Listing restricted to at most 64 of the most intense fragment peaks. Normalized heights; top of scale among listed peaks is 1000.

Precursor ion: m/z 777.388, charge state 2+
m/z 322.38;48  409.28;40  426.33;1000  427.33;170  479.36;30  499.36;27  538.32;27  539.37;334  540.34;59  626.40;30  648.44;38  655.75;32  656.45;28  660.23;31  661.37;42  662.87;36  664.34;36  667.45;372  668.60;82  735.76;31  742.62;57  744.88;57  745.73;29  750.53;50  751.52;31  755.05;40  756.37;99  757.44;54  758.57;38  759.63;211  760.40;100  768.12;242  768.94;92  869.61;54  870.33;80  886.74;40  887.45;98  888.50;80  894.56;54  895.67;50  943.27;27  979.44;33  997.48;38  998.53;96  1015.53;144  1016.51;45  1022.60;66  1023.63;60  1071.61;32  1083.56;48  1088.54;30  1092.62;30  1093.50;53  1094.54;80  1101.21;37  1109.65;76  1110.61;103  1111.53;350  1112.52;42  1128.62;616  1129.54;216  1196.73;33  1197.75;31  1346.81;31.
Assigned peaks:
mz,ion
426.33,y4
539.37,y5
667.45,y6
894.56,y8
1022.60,y9
1109.65,y10
1196.73,y11
660.23,b7
887.45,b9
1015.53,b10
1128.62,b11
409.28,y4-NH3
1092.62,y10-NH3
756.37,b8-H2O
870.33,b9-NH3
997.48,b10-H2O
998.53,b10-NH3
1110.61,b11-H2O
1111.53,b11-NH3
427.33,y4 iso1
540.34,y5 iso1
668.60,y6 iso1
1016.51,b10 iso1
1112.52,b11-NH3 iso1
1129.54,b11 iso1
Candidate: DGANSSQNIQIPGPR
Match confidence: secure, 99%
Other possibilities: none in contention
Mods: none; Explained intensity: 67%; Order not fixed by the main ion series: D1-N4, N8-I9, P12-R15

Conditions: The study covers Bathymodiolus thermophilus and Bathymodiolus azoricus. Recorded for this sample: material: gill tissue. Protease for the digest: trypsin. Fragment tolerance: 0.5 m/z.